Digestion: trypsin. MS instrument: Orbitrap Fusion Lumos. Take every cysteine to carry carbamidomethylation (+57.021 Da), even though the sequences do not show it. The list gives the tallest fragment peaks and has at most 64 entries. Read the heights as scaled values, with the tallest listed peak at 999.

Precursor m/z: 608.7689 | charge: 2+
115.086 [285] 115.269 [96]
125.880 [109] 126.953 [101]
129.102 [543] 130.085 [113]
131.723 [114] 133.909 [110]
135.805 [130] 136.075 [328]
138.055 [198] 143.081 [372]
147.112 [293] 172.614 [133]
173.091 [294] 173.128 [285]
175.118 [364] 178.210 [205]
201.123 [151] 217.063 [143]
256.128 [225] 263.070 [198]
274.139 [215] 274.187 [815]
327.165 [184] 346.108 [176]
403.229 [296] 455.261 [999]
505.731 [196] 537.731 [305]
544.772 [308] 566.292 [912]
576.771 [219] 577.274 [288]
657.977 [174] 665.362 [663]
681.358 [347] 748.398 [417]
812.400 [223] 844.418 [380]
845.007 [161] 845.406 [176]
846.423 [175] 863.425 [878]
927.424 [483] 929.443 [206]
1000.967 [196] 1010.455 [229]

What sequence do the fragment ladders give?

The precursor ion at m/z 608.7689 carries charge 2+, so its neutral mass is 1215.523 Da.

y-ion ladder, read starting at the C-terminus, from H2O plus a proton (19.018):
y1 175.118: +156.100 = R
y2 274.187: +99.069 = V
y3 403.229: +129.042 = E
y4 566.292: +163.063 = Y
y5 665.362: +99.070 = V
y6 812.400: +147.038 = M(+15.99)
y7 927.424: +115.024 = D
Intact peptide (MH+) less the final y ion: 289.11 = a gap, left open

From these steps alone: (289.11 Da)DM[Oxidation]VYEVR.

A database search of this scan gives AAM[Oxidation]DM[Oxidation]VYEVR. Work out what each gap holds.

Gap 289.11 -> AAM[Oxidation] (289.110)
Peptide mass: 1215.526 Da (calculated).

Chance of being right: 0.99
Explained peaks: a2 (115.086) | immonium Y (136.075) | b2 (143.081) | y1 (175.118) | y2 (274.187) | y3 (403.229) | y8-CH4SO²⁺ (505.731) | y8²⁺ (537.731) | y4 (566.292) | precursor-CH4SO²⁺ (576.771) | precursor-CH4SO²⁺ M+1 (577.274) | y5 (665.362) | y6-CH4SO (748.398) | y6 (812.400) | y7-CH4SO (863.425) | y7 (927.424) | y8-CH4SO (1010.455)